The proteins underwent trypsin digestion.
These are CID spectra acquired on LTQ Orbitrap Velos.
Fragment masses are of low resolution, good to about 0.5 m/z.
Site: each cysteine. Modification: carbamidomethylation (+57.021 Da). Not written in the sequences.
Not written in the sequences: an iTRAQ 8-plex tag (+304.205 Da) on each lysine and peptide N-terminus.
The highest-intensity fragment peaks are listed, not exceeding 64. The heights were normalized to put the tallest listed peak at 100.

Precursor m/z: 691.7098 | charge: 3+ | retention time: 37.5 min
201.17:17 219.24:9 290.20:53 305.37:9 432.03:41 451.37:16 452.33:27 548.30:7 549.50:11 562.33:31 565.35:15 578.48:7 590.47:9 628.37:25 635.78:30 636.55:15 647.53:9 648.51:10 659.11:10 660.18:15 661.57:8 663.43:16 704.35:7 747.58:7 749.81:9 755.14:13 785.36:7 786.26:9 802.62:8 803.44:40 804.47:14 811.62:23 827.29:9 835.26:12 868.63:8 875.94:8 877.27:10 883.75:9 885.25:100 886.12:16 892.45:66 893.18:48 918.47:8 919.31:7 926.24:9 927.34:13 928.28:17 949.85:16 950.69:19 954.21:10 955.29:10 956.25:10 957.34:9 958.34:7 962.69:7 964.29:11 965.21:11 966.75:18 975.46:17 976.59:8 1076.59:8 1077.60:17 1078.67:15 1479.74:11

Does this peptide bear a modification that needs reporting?
Negative.

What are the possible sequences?
* FLTKGDNNAVDDR 0.99

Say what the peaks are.
290.20: y2 | 803.44: y7 | 918.47: y8 | 975.46: y9 | 704.35: y10^2+ | 755.14: y11^2+ | 811.62: y12^2+ | 452.33: b1 | 565.35: b2 | 578.48: b5^2+ | 635.78: b6^2+ | 835.26: b10^2+ | 892.45: b11^2+ | 802.62: y12-H2O^2+ | 648.51: b3-H2O | 883.75: b11-H2O^2+ | 804.47: y7 M+1 | 976.59: y9 M+1

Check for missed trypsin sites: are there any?
1 skipped, after K4.